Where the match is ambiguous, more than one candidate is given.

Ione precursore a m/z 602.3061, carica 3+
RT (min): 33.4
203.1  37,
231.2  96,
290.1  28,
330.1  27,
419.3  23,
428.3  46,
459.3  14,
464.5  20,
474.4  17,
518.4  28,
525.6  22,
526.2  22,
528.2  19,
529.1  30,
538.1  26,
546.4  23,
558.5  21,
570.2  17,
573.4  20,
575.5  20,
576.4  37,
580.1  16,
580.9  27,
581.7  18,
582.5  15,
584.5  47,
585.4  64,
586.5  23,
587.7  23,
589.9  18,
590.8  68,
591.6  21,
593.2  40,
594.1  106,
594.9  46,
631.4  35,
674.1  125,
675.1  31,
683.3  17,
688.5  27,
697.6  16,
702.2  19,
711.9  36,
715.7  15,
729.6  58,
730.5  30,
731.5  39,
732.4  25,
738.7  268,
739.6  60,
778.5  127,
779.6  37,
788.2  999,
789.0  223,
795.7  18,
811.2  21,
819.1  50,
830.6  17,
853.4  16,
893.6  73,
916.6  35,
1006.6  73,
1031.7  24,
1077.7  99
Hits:
* TEVEMKEQVQEVLDK | 99%
Mods: none | Precursor mass error: +2.2 ppm | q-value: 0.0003 | Observed mass: 1803.896 Da
Labelled peaks:
a(2)	203.1
b(2)	231.2
b(3)	330.1
y(5)-H2O	585.4
y(5)-H2O M+1	586.5
y(11)++	674.1
y(6)	731.5
y(12)++	738.7
y(13)++	788.2

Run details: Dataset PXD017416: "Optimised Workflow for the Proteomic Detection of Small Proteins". The sample was taken from Bacillus subtilis subsp. subtilis str. 168. Cells sonicated; optional small-protein enrichment on 8.5 nm pore styrene-divinylbenzene resin; TCEP/iodoacetamide; digestion with trypsin, Lys-C or Arg-C (RapiGest in main experiment); C18 tips; nanoLC C18 20 cm; top20 CID on Orbitrap Elite or top10 HCD on Q Exactive. Experimental condition: strain: 168 trp+; material: cells (intracellular proteins); extract: Arg-C digest; method: LTQ Orbitrap Elite, CID. Peptides were generated by digestion with trypsin. Ion dissociation was performed by CID. Fragment m/z values are accurate only to about 0.5.